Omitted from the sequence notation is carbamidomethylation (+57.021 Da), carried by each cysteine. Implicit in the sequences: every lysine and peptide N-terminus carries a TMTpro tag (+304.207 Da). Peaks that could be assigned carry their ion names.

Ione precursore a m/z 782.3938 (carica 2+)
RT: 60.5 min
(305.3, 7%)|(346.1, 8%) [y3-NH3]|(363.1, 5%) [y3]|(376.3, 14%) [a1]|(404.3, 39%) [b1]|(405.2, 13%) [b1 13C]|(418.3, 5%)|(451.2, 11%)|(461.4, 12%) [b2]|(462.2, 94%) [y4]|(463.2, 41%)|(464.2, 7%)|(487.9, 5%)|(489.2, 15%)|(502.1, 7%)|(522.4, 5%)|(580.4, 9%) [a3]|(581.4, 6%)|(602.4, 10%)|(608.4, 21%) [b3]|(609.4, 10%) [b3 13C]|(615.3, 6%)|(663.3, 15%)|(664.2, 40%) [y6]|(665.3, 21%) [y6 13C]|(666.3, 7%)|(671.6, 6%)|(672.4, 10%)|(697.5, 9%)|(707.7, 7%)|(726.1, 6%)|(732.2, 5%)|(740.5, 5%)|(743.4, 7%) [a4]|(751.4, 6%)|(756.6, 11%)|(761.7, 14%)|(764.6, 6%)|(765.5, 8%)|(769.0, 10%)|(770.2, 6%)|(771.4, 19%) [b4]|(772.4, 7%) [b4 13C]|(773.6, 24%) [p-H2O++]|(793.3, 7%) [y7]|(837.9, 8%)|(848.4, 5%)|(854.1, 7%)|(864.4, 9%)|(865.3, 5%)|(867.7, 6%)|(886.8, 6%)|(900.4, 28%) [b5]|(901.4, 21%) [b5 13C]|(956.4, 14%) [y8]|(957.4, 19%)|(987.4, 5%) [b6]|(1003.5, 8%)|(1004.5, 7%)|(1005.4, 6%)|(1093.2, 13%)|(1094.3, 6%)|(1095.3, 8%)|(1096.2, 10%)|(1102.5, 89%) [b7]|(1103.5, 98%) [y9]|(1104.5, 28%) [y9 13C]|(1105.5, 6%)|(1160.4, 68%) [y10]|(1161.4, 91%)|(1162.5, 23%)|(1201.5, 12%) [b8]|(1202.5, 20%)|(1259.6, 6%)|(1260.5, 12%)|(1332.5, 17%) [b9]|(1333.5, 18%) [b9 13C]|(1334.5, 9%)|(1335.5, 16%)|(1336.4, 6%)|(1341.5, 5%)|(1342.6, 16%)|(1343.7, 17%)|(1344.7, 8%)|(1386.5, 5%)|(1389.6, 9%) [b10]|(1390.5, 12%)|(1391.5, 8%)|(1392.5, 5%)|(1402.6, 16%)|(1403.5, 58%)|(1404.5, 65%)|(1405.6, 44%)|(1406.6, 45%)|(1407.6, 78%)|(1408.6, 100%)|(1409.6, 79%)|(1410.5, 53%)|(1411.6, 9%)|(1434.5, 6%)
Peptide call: VGFYESDVMGR (firm)
Modified residues: only the fixed ones
Share of listed intensity explained: 39%
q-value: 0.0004
Protein match: Alpha-2-macroglobulin (A2M, P01023)
Species: Homo sapiens
Observed mass: 1562.773 Da

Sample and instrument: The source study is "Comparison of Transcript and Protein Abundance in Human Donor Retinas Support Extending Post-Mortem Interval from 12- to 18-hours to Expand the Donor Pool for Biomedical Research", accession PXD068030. The sample was taken from Homo sapiens. The sample: material: retina (macular punch inferior to fovea); mixed in multiplex: post-mortem interval 12 h and 18 h, 7 donors; fraction: high pH fraction 22% acetonitrile. Digestion: trypsin. The measurements used Orbitrap Eclipse as the mass spectrometer and CID for fragmentation. Fragment masses are of low resolution, good to about 0.5 m/z.